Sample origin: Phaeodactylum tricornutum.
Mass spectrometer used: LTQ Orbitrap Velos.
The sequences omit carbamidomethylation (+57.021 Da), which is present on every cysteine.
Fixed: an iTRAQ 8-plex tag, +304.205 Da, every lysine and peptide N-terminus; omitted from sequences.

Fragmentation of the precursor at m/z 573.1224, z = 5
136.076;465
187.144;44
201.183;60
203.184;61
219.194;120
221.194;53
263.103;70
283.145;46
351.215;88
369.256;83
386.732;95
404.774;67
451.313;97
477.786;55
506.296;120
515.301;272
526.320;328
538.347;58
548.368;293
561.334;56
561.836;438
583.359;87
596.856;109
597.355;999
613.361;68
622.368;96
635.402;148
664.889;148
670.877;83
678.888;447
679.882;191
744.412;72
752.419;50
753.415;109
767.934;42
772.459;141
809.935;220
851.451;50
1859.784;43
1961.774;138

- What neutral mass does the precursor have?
  Multiplying (m/z − 1.00728) by 5 gives a neutral mass of 2860.576 Da.

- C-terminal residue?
  Lysine [K].

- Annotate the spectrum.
  136.076 is immonium Y | 263.103 is int FD | 369.256 is b1(2+) | 386.732 is y4(2+) | 404.774 is b2(2+) | 451.313 is y1 | 477.786 is y6-18(2+) | 506.296 is y7-18(2+) | 515.301 is y7(2+) | 526.320 is b4(2+) | 548.368 is y2 | 561.836 is b5(2+) | 597.355 is b6(2+) | 613.361 is y9-18(2+) | 622.368 is y9(2+) | 635.402 is y3 | 670.877 is y10-18(2+) | 678.888 is b7(2+) | 679.882 is y10(2+) | 744.412 is y11-18(2+) | 752.419 is b8(2+) | 753.415 is y11(2+) | 772.459 is y4 | 809.935 is b9(2+) | 851.451 is b10-18(2+)

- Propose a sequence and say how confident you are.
  KAQDAAYFDTLGTVHSPK
Estimated probability: 99%

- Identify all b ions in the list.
  b1, b2, b4, b5, b6, b7, b8 and b9.

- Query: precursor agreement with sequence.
  The calculated m/z equals 573.1243; accordingly, the error equals -3.3 ppm.